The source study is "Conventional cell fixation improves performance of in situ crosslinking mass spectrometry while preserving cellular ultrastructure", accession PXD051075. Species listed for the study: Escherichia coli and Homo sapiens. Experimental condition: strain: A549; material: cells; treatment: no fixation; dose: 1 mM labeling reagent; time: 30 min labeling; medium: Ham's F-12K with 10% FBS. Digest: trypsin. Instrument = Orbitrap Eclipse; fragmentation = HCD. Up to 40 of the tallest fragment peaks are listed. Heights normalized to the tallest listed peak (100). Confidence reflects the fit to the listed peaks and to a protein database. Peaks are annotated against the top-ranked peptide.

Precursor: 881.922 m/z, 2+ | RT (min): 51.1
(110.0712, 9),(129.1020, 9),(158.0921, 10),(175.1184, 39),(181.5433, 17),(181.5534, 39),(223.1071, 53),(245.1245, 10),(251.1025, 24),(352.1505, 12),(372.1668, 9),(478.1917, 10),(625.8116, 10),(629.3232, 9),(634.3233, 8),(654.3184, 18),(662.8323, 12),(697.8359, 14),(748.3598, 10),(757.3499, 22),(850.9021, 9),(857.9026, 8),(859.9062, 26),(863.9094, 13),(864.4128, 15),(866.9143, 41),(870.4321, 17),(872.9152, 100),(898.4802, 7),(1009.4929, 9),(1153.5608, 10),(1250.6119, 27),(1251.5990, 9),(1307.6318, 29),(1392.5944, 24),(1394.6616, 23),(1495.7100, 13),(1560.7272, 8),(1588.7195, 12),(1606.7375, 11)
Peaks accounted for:
  175.1184 y1
  757.3499 y7
  870.4321 y8
  634.3233 y12(2+)
  662.8323 y13(2+)
  251.1025 b2
  352.1505 b3
  1588.7195 b16
  158.0921 y1-NH3
  245.1245 y2-NH3
  1153.5608 y11-NH3
  1250.6119 y12-NH3
  625.8116 y12-NH3(2+)
  1307.6318 y13-NH3
  654.3184 y13-NH3(2+)
  1394.6616 y14-NH3
  697.8359 y14-NH3(2+)
  1495.7100 y15-NH3
  748.3598 y15-NH3(2+)
  478.1917 b5-H2O
  223.1071 a2
  1560.7272 a16
  872.9152 precursor-H2O(2+)
Top hit: SYTSGPGSRISSSSFSR [90%]
Modifications: none
Protein match: Keratin, type II cytoskeletal 8 (KRT8, P05787)
Protein positions: 24-40
Taxon: Homo sapiens
Order not shown by the fragments: S1-Y2, P6-R9, S11-S16